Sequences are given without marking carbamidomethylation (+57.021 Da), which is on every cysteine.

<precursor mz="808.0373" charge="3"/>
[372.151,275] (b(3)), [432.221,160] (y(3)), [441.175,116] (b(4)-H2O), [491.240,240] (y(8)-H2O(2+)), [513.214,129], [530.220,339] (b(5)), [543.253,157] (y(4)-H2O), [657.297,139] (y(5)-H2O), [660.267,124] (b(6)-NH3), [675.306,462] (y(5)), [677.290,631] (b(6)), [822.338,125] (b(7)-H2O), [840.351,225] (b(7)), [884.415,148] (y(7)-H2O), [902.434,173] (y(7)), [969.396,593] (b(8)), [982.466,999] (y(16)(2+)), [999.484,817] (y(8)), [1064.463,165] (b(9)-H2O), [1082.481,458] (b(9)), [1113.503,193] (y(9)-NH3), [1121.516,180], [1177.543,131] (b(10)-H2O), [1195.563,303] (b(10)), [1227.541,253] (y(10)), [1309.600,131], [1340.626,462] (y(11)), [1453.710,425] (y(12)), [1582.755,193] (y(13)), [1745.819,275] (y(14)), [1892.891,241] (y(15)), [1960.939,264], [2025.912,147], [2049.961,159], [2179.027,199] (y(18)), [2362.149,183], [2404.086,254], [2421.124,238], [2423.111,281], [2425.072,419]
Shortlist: {"DQQSAFYEILN(-nh3)MPNLNEEQR": "unlikely, 25%", "DQQSAFYEILNMPN(-nh3)LNEEQR": "unlikely, 10%", "something else": "likely, 65%"}
The site of the modification is ambiguous.
Observed mass: 2421.090 Da

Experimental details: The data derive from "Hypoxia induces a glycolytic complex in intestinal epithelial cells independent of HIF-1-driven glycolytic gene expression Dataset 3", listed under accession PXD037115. The biological material was derived from Homo sapiens. Sample details: strain: Caco-2; material: cells. The proteins had been digested by trypsin. The peptides were measured on Q Exactive. Multiply charged fragments may be listed at their singly charged m/z, since the data were charge-deconvoluted.